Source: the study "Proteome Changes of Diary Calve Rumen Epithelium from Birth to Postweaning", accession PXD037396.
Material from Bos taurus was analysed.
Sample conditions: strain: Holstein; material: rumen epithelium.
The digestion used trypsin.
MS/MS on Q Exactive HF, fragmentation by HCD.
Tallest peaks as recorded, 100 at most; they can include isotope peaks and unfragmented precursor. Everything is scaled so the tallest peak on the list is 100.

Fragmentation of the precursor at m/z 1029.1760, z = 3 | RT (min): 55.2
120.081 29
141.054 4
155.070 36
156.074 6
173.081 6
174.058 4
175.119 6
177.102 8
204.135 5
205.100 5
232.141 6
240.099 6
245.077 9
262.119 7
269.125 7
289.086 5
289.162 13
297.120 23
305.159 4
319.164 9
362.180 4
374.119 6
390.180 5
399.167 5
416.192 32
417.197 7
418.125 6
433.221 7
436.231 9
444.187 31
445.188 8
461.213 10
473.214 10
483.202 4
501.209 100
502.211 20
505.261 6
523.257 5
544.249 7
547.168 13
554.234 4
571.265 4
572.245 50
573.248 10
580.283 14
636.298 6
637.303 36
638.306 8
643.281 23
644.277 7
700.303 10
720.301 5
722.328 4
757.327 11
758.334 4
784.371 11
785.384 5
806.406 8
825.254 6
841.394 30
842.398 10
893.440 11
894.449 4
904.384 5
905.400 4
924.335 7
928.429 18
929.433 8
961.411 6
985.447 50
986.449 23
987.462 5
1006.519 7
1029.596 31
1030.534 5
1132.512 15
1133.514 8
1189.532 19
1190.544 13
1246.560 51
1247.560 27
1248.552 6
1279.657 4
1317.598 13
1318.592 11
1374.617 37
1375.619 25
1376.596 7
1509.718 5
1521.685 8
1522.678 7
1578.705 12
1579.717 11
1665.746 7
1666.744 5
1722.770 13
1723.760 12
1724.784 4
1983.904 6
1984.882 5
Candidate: no peptide assigned